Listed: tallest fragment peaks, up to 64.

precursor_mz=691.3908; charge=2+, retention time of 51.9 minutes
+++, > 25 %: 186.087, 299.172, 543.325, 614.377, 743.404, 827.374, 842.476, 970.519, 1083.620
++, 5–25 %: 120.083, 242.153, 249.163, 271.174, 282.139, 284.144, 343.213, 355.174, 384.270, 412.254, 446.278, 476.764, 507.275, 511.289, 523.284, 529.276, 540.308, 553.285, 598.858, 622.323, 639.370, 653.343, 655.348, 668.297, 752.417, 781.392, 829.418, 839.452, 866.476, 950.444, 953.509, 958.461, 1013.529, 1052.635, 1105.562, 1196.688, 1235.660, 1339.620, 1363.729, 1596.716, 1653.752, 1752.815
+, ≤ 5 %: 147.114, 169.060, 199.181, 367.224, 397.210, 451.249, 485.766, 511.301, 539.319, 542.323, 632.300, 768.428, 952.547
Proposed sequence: GQIIQVEAPWIK, almost certain
Molecular formula: C65H104N16O17 | Calculated monoisotopic mass: 1380.7765 Da | Bond coverage: 9 of 11 | Neutral mass: 1380.767 Da
Annotation: y1 = 147.114; b2-NH3 = 169.060; b2 = 186.087; int QI = 242.153; a3 = 271.174; b3-NH3 = 282.139; b3 = 299.172; int APW = 355.174; int VEAP = 397.210; b4 = 412.254; y3 = 446.278; y8-H2O 2+ = 476.764; y8 2+ = 485.766; b5-NH3 = 523.284; b5 = 540.308; y9 2+ = 542.323; y4 = 543.325; y10 2+ = 598.858; y5 = 614.377; b6 = 639.370; y6 = 743.404; b7 = 768.428; b8 = 839.452; y7 = 842.476; y8-H2O = 952.547; y8-NH3 = 953.509; y8 = 970.519; y9 = 1083.620; b10-NH3 = 1105.562; y10 = 1196.688; b11 = 1235.660
Probably co-isolated: IPSQLNVNFVGPC[Carbamidomethyl]PHFEHYWPAR, 4+, precursor 692.09. Ions: y3 = 343.213; b5 = 539.319; y6 = 829.418; b8 = 866.476; y7 = 958.461; b9 = 1013.529; y10 = 1339.620; y12 = 1596.716; y13 = 1653.752; y14 = 1752.815

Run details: The proteins were cleaved with trypsin.